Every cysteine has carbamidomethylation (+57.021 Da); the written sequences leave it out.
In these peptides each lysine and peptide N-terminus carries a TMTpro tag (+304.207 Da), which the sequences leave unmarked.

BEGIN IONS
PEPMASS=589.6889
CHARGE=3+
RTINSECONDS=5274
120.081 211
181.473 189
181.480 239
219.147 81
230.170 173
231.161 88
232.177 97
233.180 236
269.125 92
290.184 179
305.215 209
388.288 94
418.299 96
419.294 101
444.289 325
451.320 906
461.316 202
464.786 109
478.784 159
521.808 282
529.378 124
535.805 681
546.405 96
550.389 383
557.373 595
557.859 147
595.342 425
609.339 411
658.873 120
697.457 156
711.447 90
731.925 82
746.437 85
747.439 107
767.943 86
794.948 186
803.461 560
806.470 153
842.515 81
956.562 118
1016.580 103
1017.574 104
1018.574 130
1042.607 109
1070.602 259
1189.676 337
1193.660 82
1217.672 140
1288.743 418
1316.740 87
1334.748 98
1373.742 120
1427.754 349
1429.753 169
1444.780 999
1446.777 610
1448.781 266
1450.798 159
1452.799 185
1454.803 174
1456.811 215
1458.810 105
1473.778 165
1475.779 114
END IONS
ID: RIPGNNNFVK (firm)
PTMs: only the fixed ones | Molecular formula: C67[13C]14H133N19[15N]4O20 | Monoisotopic mass: 1766.0448 Da | Mass error: +0.0 ppm | Intensity explained: 42% | Bond coverage: 7 of 9 | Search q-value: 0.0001 | Measured neutral mass: 1766.045 Da
Peak annotations:
y1	451.320
b7²⁺	535.805
b2-NH3	557.373
a9	1288.743
b8²⁺	609.339
y2	550.389
a8	1189.676
b7	1070.602
imm. F	120.081
intact tag	305.215
b1	461.316
b6²⁺	478.784
y3	697.457
b8	1217.672
b9²⁺	658.873
b6	956.562
a7	1042.607
a2	546.405
internal-PGN	269.125
b4-NH3	711.447
b1²⁺	231.161
b9	1316.740
y8	1193.660
b5	842.515

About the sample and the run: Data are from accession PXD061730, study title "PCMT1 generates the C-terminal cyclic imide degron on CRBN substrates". The study's record names Homo sapiens and Mus musculus. The sample: run type: fraction series; material: hippocampus; tmt channels: wild type and Crbn knockout mice (4 each); fraction: 7. enzyme=trypsin. For these measurements the instrument was Orbitrap Eclipse and fragmentation was done by HCD.